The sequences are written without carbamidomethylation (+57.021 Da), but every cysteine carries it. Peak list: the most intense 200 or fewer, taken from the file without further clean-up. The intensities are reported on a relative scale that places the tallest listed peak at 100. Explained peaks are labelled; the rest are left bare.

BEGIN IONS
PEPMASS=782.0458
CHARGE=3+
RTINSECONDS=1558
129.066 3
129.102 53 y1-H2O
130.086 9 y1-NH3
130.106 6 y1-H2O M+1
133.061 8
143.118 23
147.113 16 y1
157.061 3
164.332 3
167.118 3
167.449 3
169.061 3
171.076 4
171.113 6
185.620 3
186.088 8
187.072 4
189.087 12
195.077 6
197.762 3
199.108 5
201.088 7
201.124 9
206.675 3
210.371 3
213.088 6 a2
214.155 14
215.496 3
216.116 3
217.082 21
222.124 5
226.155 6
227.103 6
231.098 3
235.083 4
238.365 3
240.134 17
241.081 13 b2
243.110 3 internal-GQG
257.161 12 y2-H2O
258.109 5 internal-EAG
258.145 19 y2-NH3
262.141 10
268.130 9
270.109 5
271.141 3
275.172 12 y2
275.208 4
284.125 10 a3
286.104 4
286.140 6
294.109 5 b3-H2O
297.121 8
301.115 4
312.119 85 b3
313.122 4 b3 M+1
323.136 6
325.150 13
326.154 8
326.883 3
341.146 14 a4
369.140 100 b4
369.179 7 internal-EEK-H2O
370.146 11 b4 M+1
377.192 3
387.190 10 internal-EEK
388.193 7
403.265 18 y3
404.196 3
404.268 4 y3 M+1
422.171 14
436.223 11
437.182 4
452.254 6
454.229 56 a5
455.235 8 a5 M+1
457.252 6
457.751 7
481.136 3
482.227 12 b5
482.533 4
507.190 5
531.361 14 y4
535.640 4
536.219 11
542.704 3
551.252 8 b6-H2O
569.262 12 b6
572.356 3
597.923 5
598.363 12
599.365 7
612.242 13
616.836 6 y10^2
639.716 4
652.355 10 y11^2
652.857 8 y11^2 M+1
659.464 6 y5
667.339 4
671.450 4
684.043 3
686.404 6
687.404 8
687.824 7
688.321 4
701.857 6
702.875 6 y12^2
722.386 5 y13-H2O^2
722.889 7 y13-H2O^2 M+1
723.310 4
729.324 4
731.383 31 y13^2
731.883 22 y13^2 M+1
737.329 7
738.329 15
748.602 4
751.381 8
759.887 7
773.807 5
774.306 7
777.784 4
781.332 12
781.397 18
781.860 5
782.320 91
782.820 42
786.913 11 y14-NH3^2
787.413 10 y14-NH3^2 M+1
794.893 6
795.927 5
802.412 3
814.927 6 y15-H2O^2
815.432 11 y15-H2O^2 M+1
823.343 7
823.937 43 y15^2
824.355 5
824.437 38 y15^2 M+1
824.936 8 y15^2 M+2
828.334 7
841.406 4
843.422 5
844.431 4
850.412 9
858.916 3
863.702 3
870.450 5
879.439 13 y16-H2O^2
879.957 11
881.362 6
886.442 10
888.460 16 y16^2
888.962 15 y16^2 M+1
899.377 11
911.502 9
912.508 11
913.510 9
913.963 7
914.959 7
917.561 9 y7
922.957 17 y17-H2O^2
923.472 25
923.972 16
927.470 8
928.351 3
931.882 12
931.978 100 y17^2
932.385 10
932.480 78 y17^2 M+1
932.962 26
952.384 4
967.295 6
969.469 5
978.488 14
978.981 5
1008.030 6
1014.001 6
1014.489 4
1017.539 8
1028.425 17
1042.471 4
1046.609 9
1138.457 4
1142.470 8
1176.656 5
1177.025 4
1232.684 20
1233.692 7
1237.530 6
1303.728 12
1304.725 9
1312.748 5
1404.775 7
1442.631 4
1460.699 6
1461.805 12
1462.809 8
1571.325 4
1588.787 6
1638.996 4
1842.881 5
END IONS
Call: (-17.03)-QEAGISEGQGTAGEEEEKKKQK, 0.99
Modified residues: cyclisation to pyroglutamate on the N-terminus
Molecular formula: C96H158N28O40
Theoretical neutral mass: 2343.1190 Da
Bonds covered: 16 of 21
Protein: Density-regulated protein (DENR, O43583)
Location: 76-97
Organism: Homo sapiens
Measured neutral mass: 2343.116 Da
Residues whose order the peaks leave open: Q1-E2, G8-Q9, G13-E15

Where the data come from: This one is from Homo sapiens. Proteolysis: trypsin. Ion dissociation was performed by HCD.